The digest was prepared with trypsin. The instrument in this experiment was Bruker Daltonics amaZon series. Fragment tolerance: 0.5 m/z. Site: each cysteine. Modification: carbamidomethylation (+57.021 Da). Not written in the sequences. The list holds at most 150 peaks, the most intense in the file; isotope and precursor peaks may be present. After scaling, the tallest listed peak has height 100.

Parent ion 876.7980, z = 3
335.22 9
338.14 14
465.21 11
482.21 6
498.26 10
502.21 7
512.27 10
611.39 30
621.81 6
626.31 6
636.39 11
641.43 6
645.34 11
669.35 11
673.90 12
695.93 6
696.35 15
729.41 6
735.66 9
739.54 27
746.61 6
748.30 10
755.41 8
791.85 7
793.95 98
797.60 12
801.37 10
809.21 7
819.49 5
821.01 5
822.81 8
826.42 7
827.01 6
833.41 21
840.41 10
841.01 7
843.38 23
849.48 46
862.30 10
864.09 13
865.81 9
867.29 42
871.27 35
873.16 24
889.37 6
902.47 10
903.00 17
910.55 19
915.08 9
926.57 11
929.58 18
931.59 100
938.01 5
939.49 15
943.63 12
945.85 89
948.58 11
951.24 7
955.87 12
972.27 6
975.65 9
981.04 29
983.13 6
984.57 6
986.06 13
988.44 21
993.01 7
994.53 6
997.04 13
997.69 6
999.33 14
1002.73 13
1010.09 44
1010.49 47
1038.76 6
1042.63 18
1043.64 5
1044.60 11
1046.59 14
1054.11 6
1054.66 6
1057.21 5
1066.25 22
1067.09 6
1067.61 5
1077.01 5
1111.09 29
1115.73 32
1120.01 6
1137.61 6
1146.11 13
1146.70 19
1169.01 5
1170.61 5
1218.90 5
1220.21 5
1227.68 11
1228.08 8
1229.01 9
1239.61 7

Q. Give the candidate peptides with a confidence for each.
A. ADLVVLGAGM[+15.9949]VPVTKDDPVVNLAYR
Reliability: very high

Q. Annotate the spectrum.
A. 338.14 -> y2, 636.39 -> y5, 735.66 -> y6, 931.59 -> y8, 1046.59 -> y9, 696.35 -> y12^2, 793.95 -> y14^2, 843.38 -> y15^2, 945.85 -> y17^2, 981.04 -> y18^2, 1066.25 -> y20^2, 1115.73 -> y21^2, 498.26 -> b5, 611.39 -> b6, 739.54 -> b8, 943.63 -> b10, 1042.63 -> b11, 849.48 -> b17^2, 997.04 -> b20^2, 1054.11 -> b21^2, 1111.09 -> b22^2, 1146.11 -> b23^2, 1227.68 -> b24^2, 871.27 -> precursor-H2O^3, 1043.64 -> b11 M+1

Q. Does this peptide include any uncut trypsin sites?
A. Total missed: 1 (after K15).

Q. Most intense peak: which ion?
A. m/z 931.59 represents y8, namely the last 8 residues (PVVNLAYR), charge 1+.

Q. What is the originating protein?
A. Heterodisulfide reductase subunit A (DSCO28_47910, A0A5K7ZVE9, Desulfosarcina ovata), residues 458 to 482; the same sequence is also encoded elsewhere (other genes: 1).

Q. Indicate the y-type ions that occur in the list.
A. y2, y5, y6, y8, y9, y12, y14, y15, y17, y18, y20 and y21.